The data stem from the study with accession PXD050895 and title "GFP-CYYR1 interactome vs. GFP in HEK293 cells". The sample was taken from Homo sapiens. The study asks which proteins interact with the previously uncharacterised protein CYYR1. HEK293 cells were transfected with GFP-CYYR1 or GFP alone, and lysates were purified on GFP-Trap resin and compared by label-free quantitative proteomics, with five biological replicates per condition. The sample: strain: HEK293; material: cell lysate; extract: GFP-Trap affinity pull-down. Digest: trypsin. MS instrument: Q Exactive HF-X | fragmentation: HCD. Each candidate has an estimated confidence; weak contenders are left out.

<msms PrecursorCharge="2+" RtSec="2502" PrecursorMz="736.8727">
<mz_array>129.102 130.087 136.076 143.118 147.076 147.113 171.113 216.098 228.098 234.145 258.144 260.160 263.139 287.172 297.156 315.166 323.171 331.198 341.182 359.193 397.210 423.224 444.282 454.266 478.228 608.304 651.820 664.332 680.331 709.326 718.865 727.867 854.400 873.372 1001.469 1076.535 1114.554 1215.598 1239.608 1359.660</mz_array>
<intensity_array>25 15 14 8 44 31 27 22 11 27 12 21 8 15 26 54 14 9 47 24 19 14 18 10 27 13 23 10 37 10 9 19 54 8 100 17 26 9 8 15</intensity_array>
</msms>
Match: IGSTIFGERDYSK
Probability: 99%
Also possible: none
Modified residues: none; Molecular formula: C65H101N17O22; Theoretical neutral mass: 1471.7307 Da; Precursor error: +0.1 ppm; Cleavages seen: 9 of 12; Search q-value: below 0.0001; From protein: Pyridoxal phosphate homeostasis protein (PLPBP, O94903); Protein positions: 242-254; Neutral mass: 1471.731 Da; Residues whose order the peaks leave open: G7-D10
Fragment annotation:
ion	m/z
y1-H2O+	129.102
y1-NH3+	130.087
imm(Y)	136.076
a2+	143.118
y1+	147.113
b2+	171.113
y2+	234.145
b3+	258.144
a4+	331.198
b4-H2O+	341.182
b4+	359.193
y3+	397.210
b5-H2O+	454.266
y10++	608.304
y11++	651.820
y12++	680.331
prec-H2O++	727.867
y7+	854.400
y8+	1001.469
b10+	1076.535
y9+	1114.554
y10+	1215.598
b11+	1239.608
y12+	1359.660